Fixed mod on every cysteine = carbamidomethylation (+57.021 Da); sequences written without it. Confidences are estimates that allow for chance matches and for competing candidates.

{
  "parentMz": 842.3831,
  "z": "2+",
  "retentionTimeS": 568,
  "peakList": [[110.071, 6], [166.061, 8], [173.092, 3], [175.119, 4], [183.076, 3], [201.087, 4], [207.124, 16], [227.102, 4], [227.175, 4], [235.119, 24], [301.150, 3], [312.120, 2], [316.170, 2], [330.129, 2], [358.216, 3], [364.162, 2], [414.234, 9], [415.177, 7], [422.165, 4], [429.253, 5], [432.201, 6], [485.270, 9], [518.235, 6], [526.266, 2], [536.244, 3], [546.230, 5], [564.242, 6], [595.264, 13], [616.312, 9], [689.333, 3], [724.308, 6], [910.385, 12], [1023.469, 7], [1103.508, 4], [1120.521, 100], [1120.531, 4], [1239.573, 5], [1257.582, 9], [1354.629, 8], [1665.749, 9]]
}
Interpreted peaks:
y1 +R	175.119
y3 +PC	432.201
y4 +Y	595.264
y5 +E	724.308
y6 +W	910.385
y7 +L	1023.469
y8 +P	1120.521
y9 +H	1257.582
y10 +P	1354.629
b2 +EA	201.087
b3 +E	330.129
b5 +PH	564.242
y3-NH3	415.177
y9-H2O	1239.573
b2-H2O	183.076
b3-H2O	312.120
b5-H2O	546.230
b9-H2O^2	536.244
a2	173.092
int(PH-CO)	207.124
int(EP)	227.102
int(PH)	235.119
int(EPH)	364.162
int(PLWE)	526.266
int(PLWEY)	689.333
imm(H)	110.071
Possible identities:
* EAEPHPLWEYPCR, probability 0.99
Chemical formula: C76H106N20O22S
Calculated mass: 1682.7511 Da
Intensity explained: 77%
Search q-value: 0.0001
Measured neutral mass: 1682.752 Da

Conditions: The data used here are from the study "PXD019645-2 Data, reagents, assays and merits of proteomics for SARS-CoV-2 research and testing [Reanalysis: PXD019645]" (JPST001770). enzyme=trypsin. What were the spectra measured on? Orbitrap Fusion Lumos.